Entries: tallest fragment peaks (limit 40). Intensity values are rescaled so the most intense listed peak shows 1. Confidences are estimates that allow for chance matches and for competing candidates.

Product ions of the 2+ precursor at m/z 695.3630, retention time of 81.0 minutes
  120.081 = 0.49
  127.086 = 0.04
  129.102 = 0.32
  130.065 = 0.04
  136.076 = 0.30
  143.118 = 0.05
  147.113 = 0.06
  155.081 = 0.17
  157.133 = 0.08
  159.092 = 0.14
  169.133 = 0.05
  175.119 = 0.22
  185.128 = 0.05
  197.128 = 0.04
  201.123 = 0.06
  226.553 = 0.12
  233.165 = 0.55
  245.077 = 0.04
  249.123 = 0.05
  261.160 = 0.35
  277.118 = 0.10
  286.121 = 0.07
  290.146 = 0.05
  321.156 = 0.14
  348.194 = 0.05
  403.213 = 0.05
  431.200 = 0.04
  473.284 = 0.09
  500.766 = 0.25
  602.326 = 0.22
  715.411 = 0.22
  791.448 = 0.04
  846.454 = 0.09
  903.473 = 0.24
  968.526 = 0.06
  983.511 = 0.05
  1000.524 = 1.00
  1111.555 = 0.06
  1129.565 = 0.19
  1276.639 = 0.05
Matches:
1. IFEPGMIENALR, probability 0.99
Molecular formula: C62H100N16O18S
Monoisotopic mass: 1388.7122 Da
Share of listed intensity explained: 73%
Source protein: 3-keto-5-aminohexanoate cleavage protein (Ferpe_0539, H9UAY4)
Location: 143-154
Taxon: Fervidobacterium pennivorans
Neutral mass: 1388.711 Da
Specificity: one end was not made by the enzyme
Fragment assignments:
  120.081 = 0.49 "immonium F"
  127.086 = 0.04 "internal-PG-CO"
  129.102 = 0.32 "?"
  130.065 = 0.04 "?"
  136.076 = 0.30 "?"
  143.118 = 0.05 "?"
  147.113 = 0.06 "?"
  155.081 = 0.17 "internal-PG"
  157.133 = 0.08 "internal-AL-CO"
  159.092 = 0.14 "?"
  169.133 = 0.05 "?"
  175.119 = 0.22 "y1"
  185.128 = 0.05 "internal-AL"
  197.128 = 0.04 "?"
  201.123 = 0.06 "?"
  226.553 = 0.12 "?"
  233.165 = 0.55 "a2"
  245.077 = 0.04 "?"
  249.123 = 0.05 "internal-FE-CO"
  261.160 = 0.35 "b2"
  277.118 = 0.10 "internal-FE"
  286.121 = 0.07 "internal-PGM"
  290.146 = 0.05 "?"
  321.156 = 0.14 "?"
  348.194 = 0.05 "?"
  403.213 = 0.05 "?"
  431.200 = 0.04 "?"
  473.284 = 0.09 "y4"
  500.766 = 0.25 "y9²⁺"
  602.326 = 0.22 "y5"
  715.411 = 0.22 "y6"
  791.448 = 0.04 "?"
  846.454 = 0.09 "y7"
  903.473 = 0.24 "y8"
  968.526 = 0.06 "?"
  983.511 = 0.05 "?"
  1000.524 = 1.00 "y9"
  1111.555 = 0.06 "y10-H2O"
  1129.565 = 0.19 "y10"
  1276.639 = 0.05 "y11"

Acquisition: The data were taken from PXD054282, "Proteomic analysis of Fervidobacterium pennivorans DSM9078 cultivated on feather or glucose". The sample was obtained from Fervidobacterium pennivorans DSM 9078. Sample details: strain: DSM 9078; genome: CP003260. Digestion enzyme: trypsin. Source instrument: Orbitrap Exploris 480.